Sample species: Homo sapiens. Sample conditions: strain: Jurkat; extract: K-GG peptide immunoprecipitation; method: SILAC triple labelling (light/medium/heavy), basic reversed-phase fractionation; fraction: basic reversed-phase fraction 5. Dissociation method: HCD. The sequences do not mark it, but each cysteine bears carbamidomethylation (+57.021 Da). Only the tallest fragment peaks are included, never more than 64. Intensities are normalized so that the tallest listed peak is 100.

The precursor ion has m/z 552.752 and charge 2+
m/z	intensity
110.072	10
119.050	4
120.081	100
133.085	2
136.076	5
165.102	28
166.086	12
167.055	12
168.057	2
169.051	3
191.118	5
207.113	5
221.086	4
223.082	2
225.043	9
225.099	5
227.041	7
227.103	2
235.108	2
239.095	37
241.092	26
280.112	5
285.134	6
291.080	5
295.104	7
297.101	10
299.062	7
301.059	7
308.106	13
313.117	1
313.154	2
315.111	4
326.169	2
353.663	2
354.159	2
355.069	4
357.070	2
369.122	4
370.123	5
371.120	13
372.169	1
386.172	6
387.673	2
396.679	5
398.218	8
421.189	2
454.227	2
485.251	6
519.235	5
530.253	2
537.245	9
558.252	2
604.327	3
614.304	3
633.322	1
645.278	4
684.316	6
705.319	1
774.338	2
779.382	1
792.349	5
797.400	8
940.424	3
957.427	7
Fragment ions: 120.081 [immonium F]; 308.106 [b2]; 166.086 [y1]; 110.072 [immonium H]; 537.245 [y4]; 398.218 [internal LFH]; 797.400 [y6]; 957.427 [y7]; 684.316 [y5]; 285.134 [internal FH]; 485.251 [internal LFHS]; 225.099 [internal HS]; 396.679 [b6(2+)]; 207.113 [internal SF-CO]; 792.349 [b6]; 519.235 [y4-H2O]; 280.112 [a2]; 235.108 [internal SF]; 774.338 [b6-H2O]; 421.189 [b3]; 313.154 [y2]; 558.252 [internal CLFH]; 354.159 [internal FHS-H2O]; 387.673 [b6-H2O(2+)]; 779.382 [y6-H2O]; 705.319 [b5]; 372.169 [internal FHS]
Leading candidate: FCLFHSFF
How sure: confident
Modified residues: only the fixed ones; Share of listed intensity explained: 49%; Bond coverage: 7 of 7; Protein's organism: Homo sapiens; Order not shown by the fragments: none